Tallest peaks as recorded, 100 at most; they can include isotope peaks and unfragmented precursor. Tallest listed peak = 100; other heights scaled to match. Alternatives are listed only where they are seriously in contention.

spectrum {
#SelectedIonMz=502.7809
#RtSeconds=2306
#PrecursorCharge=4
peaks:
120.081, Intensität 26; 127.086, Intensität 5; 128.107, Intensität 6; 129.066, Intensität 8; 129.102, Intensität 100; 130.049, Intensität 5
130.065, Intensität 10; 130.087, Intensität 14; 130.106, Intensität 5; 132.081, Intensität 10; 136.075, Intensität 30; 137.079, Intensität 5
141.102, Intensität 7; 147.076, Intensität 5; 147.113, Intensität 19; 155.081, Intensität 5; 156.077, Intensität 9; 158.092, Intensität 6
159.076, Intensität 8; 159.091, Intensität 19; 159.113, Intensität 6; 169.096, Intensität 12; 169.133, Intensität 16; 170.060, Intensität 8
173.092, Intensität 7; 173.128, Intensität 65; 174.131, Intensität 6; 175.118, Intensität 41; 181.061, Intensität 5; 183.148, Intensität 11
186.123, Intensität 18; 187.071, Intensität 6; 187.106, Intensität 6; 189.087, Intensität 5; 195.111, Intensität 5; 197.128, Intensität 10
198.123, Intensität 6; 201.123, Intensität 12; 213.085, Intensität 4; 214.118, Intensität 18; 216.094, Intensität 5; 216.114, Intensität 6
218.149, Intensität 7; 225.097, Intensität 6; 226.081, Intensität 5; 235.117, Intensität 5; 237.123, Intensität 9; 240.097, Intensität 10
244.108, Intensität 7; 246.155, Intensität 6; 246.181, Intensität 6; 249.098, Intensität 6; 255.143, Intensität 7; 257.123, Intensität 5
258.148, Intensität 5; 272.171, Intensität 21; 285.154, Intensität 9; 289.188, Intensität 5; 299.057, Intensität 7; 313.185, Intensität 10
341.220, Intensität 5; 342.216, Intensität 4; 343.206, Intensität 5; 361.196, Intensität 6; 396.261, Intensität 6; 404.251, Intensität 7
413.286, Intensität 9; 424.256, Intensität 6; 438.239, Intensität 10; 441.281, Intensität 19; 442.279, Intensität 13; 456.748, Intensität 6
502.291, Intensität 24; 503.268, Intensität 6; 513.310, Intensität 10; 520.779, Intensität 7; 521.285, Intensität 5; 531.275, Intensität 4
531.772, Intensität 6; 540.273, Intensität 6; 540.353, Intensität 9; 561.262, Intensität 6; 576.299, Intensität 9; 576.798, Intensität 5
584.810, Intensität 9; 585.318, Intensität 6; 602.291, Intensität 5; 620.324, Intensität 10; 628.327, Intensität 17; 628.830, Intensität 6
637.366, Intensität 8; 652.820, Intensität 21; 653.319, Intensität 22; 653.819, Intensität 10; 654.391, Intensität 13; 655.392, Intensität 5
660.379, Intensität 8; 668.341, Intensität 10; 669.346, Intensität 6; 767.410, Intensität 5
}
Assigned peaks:
  175.118 y1
  272.171 y2
  456.748 y7(2+)
  520.779 y8(2+)
  584.810 y9(2+)
  628.327 y10(2+)
  342.216 b3
  441.281 b4
  540.353 b5
  654.391 b6
  158.092 y1-17
  255.143 y2-17
  668.341 y5-17
  767.410 y6-17
  576.299 y9-17(2+)
  424.256 b4-17
  637.366 b6-17
  413.286 a4
  313.185 VNV internal
  521.285 y8(2+)+i
  576.798 y9-17(2+)+i
  628.830 y10(2+)+i
  655.392 b6+i
  669.346 y5-17+i
Ranked matches:
1) KVNVVNVSQQQVQERPR	confident
Modified residues: none; Cleavages seen: 10 of 16; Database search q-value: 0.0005; Observed mass: 2007.094 Da; Peptide ends: one end was not made by the enzyme; Stretches of unproven order: K1-N3, Q11-R15

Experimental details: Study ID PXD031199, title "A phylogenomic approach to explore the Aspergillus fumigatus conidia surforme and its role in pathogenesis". For digestion, trypsin was used. The mass spectrometer was Q Exactive HF.